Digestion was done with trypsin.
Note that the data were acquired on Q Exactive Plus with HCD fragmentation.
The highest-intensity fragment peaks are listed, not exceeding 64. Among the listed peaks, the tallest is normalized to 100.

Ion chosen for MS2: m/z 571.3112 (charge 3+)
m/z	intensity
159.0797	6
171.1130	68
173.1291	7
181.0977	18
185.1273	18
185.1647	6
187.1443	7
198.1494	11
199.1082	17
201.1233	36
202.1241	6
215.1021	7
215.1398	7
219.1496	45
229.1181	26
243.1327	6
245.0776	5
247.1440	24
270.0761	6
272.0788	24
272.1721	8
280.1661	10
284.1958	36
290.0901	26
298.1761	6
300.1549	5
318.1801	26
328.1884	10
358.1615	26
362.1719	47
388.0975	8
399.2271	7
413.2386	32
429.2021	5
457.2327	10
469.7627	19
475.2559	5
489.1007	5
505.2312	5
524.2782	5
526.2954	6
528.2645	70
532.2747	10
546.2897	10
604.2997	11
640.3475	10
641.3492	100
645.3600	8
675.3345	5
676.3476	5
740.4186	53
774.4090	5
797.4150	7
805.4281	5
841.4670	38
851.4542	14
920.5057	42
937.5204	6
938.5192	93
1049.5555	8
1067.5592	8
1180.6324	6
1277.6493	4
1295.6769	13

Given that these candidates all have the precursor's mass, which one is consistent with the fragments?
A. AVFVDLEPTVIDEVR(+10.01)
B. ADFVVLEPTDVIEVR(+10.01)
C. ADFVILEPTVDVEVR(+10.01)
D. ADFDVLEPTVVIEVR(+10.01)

Which one? A, AVFVDLEPTVIDEVR(+10.01). For the b and y ions, the match counts are 16 for A, 13 for B, 5 for C and 4 for D.

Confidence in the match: secure
Assignments:
171.1130 → b2
173.1291 → internal TV-CO
181.0977 → internal PT-H2O
185.1273 → y1
199.1082 → internal PT
201.1233 → internal TV
202.1241 → internal TV 13C
215.1021 → internal VD
215.1398 → internal LE-CO
219.1496 → internal VF-CO
229.1181 → internal DL
243.1327 → internal LE
245.0776 → internal DE
247.1440 → internal VF
280.1661 → internal PTV-H2O
284.1958 → y2
298.1761 → internal PTV
318.1801 → b3
328.1884 → internal VDL
358.1615 → internal DLE
362.1719 → internal FVD
413.2386 → y3
457.2327 → internal VDLE
469.7627 → y8++
475.2559 → internal FVDL
528.2645 → y4
532.2747 → b5
641.3492 → y5
645.3600 → b6
740.4186 → y6
774.4090 → b7
841.4670 → y7
920.5057 → y8-H2O
938.5192 → y8
1049.5555 → y9-H2O
1067.5592 → y9
1295.6769 → y11